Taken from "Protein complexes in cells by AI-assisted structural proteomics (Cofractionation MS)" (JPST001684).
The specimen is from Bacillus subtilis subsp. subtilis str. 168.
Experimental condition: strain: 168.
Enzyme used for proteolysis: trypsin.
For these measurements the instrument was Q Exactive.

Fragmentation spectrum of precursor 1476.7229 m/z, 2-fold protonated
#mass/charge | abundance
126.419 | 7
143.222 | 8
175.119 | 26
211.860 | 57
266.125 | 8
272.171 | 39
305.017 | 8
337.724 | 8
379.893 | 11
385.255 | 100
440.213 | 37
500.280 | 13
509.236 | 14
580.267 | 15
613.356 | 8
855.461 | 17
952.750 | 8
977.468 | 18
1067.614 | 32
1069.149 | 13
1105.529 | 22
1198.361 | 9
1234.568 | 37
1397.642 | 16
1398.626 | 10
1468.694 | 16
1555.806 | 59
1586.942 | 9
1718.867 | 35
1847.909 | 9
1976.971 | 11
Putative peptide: (-17.03)-QTNLSALEHQEYPFEDLVNQLDLPR
Estimated confidence: 99%
Formula: C131H198N34O44
Error: +0.4 ppm
Matched intensity: 74%
Backbone bonds with an ion: 12 of 24
Source protein: Surfactin synthase subunit 2 (srfAB, Q04747)
Position in protein: 2396-2420
Neutral mass: 2951.431 Da
Residues the ladder does not order: Q1-L4, S5-H9, P13-D16, L17-V18, N19-Q20
Ions assigned:
385.255,y3
1555.806,y13
272.171,y2
1234.568,b11
440.213,b4
1718.867,y14
1067.614,y9
175.119,y1
1105.529,b10
977.468,b9
855.461,y7
1397.642,b12
580.267,b6-H2O
509.236,b5-H2O
500.280,y4
1847.909,y15
266.125,internal-HQ
613.356,y5